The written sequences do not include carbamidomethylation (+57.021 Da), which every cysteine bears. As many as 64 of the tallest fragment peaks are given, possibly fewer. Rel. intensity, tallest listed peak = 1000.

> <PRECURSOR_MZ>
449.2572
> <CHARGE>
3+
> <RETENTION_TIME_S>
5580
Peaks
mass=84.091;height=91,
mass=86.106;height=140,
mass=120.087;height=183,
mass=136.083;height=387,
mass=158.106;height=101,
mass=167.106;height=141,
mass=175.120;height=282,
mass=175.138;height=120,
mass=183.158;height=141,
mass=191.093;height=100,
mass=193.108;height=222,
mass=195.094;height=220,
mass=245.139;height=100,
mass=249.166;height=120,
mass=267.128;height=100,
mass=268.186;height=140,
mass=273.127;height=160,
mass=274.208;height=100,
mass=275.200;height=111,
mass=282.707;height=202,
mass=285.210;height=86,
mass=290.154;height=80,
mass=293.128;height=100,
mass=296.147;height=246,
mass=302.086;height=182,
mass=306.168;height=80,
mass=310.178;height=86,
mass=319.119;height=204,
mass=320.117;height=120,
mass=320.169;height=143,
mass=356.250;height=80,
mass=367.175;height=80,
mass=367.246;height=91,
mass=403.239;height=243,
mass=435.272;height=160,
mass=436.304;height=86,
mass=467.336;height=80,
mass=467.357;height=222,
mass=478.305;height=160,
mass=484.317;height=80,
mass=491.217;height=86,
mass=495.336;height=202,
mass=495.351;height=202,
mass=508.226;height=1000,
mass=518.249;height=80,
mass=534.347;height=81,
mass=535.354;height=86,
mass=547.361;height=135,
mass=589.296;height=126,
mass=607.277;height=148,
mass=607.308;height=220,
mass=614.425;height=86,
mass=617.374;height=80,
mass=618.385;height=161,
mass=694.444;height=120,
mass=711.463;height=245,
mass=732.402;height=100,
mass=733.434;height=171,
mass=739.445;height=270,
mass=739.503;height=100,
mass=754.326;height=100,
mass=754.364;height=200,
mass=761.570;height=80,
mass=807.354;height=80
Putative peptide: KRPIPFVSMDR
Probability correct: 50%
Lower-ranked matches: KRPLPFVSMDR [50%]
Leucine and isoleucine cannot be told apart here.
Fragment ions, taking the likeliest candidate:
175.12 y1+
290.15 y2+
508.23 y4+
607.28 y5+
754.36 y6+
285.21 b2+
495.34 b4+
273.13 y2-NH3+
478.31 b4-NH3+
367.25 RPI internal

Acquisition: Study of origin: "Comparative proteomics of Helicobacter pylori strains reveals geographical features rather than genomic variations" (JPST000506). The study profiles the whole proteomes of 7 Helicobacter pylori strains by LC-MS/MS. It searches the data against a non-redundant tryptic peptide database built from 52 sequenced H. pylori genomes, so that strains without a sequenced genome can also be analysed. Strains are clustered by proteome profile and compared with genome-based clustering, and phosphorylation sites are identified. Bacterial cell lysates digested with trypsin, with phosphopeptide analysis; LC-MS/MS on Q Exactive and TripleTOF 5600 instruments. Sample details: organism: Helicobacter pylori. Protein cleavage by trypsin.